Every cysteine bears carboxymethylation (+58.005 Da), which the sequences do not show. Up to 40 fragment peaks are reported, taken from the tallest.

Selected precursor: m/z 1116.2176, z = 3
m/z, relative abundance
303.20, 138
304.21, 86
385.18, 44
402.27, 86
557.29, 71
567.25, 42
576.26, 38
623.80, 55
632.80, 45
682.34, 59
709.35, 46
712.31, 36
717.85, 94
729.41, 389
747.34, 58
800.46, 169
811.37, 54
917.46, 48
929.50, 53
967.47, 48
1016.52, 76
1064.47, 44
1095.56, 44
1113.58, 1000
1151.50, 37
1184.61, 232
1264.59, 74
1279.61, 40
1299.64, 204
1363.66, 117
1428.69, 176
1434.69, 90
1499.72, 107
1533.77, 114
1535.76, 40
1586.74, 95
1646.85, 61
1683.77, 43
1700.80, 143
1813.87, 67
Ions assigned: 303.20 y3 +GVK | 402.27 y4 +V | 729.41 y7 +PTE | 800.46 y8 +A | 929.50 y9 +E | 1016.52 y10 +S | 1113.58 y11 +P | 557.29 y11(2+) | 1184.61 y12 +A | 1299.64 y13 +D | 1428.69 y14 +E | 1499.72 y15 +A | 1586.74 y16 +S | 1700.80 y17 +N | 1813.87 y18 +I | 747.34 b7 | 1064.47 b10 +GPY | 1151.50 b11 +S | 576.26 b11(2+) | 1264.59 b12 +L | 632.80 b12(2+) | 1363.66 b13 +V | 682.34 b13(2+) | 1434.69 b14 +A | 717.85 b14(2+) | 1533.77 b15 +V | 1646.85 b16 +I | 1095.56 y11-H2O | 1683.77 y17-NH3 | 567.25 b11-H2O(2+) | 623.80 b12-H2O(2+) | 709.35 b14-NH3(2+)
Call: AFNNKGDGPYSLVAVINSAEDAPSEAPTEVGVK
Posterior probability: 99%
PTMs: none | Theoretical neutral mass: 3345.6365 Da | Error: -1.6 ppm | Bonds covered: 20 of 32 | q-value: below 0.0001 | Organism: Callithrix jacchus

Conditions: Organisms in this study: Callithrix jacchus and Mus musculus. Recorded for this sample: health: normal; time: adult; extract: postsynaptic density fraction. Enzyme: trypsin. Acquisition details: instrument Q Exactive HF-X, fragmentation HCD.